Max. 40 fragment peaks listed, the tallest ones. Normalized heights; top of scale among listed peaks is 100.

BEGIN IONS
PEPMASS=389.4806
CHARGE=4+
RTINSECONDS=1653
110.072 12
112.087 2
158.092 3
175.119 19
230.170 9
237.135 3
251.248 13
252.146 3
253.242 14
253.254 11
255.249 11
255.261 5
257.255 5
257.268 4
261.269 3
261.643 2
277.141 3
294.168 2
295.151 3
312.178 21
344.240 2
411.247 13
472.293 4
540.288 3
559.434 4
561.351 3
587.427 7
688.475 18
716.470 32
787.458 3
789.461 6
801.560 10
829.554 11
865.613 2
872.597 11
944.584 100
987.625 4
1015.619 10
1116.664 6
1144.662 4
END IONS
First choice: [TMT6plex]-K[TMT6plex]ELDAEVHR
Certainty: near certain, 99%
Molecular formula: C62[13C]8H117N17[15N]2O20 | Monoisotopic mass: 1553.8931 Da | Bond coverage: 8 of 8 | Measured neutral mass: 1553.893 Da | Order not shown by the fragments: none
Assignments: immonium H (110.072); immonium R-NH3 (112.087); y1-NH3 (158.092); y1 (175.119); cleaved tag (230.170); int(VH) (237.135); y4-H2O++ (261.643); y2-H2O (294.168); y2-NH3 (295.151); y2 (312.178); y3 (411.247); y4 (540.288); a1 (559.434); b1 (587.427); a2 (688.475); b2 (716.470); a3 (801.560); b3 (829.554); b4 (944.584); a5 (987.625); b5 (1015.619); a6 (1116.664); b6 (1144.662)

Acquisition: Taxon: Lathyrus oleraceus subsp. oleraceus. The sample: material: seed protein isolate. The protease used was trypsin. These spectra were measured on Q Exactive.